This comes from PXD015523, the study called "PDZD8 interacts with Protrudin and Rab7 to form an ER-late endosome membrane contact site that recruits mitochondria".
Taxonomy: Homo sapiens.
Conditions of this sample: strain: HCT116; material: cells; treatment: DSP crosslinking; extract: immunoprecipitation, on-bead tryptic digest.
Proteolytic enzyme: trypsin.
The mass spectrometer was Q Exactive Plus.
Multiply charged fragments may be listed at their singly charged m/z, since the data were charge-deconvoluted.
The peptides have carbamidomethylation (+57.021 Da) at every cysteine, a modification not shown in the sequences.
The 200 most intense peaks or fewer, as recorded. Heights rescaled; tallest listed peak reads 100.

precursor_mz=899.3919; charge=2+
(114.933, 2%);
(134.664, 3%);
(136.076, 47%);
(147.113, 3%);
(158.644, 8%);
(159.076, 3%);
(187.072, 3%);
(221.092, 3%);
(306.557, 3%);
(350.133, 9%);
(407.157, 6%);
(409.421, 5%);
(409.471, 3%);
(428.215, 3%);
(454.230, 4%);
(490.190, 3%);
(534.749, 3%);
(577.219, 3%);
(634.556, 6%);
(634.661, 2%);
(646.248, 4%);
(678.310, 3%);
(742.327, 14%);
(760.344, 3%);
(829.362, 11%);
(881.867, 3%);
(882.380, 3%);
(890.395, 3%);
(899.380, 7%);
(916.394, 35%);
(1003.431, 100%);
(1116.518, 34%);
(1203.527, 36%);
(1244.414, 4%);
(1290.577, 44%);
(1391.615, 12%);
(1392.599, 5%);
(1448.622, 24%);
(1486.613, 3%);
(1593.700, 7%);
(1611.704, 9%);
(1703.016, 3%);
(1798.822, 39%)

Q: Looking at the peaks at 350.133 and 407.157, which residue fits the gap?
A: The residue matching the gap of 57.024 is glycine (G), residue mass 57.021.

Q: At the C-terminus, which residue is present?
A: That is lysine (K).

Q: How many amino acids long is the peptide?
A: Peptide length = 18 residues.

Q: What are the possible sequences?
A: DAYGTSSLSSSSNSGSYK 0.99

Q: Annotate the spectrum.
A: 1003.43 = y10, 136.08 = immonium Y, 1290.58 = y13, 1203.53 = y12, 916.39 = y9, 1116.52 = y11, 1448.62 = y15, 742.33 = y7, 1391.62 = y14, 829.36 = y8, 350.13 = b3, 1611.70 = y16, 1593.70 = y16-18, 407.16 = b4, 454.23 = y4, 890.40 = precursor-18(2+), 147.11 = y1, 577.22 = b6-18, 490.19 = b5-18, 882.38 = b9, 221.09 = int(YG), 159.08 = a2, 187.07 = b2

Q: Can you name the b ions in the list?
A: b2, b3, b4 and b9.